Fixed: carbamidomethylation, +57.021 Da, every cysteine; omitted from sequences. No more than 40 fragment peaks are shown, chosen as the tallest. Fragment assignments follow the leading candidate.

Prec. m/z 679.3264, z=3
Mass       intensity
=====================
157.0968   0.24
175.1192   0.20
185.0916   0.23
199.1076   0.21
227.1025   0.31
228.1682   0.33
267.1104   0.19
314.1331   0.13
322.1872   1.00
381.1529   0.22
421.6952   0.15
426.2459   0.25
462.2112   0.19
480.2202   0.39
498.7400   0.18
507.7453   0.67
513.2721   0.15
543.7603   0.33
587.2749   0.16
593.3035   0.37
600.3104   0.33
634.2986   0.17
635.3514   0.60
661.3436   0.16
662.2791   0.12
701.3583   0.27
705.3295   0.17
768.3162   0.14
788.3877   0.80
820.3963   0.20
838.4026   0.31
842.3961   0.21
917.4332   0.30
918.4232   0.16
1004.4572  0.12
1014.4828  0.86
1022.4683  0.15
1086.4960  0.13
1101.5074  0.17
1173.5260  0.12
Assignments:
mz,ion
1014.4828,y10
788.3877,y8
507.7453,y10²⁺
480.2202,b4
593.3035,b5
600.3104,y6
227.1025,int PE
838.4026,b8
917.4332,y9
701.3583,y7
426.2459,y4
157.0968,int SP-CO
185.0916,int SP
381.1529,b3
199.1076,int PE-CO
175.1192,y1
820.3963,b8-H2O
267.1104,b2
462.2112,b4-H2O
498.7400,y10-H2O²⁺
634.2986,y13-H2O²⁺
1101.5074,y11
918.4232,b9-NH3
513.2721,y5
314.1331,int SPE
Peptide: EHNVITGSPSPESTSSPGPR
Chance of being right: 99%
Formula: C84H134N26O33 | Monoisotopic mass: 2034.9607 Da | Precursor error: -1.6 ppm | Explained intensity: 66% | From protein: Pyruvate kinase (PKM, A0A3Q2I196) | Position in protein: 43-62 | Observed mass: 2034.957 Da | Stretches of unproven order: E1-H2, T6-S8, P17-P19

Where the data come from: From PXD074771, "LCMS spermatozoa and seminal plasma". Organism of origin: Equus caballus. Sample conditions: material: seminal plasma. For digestion, trypsin was used. Data were collected with HCD fragmentation on Q Exactive HF.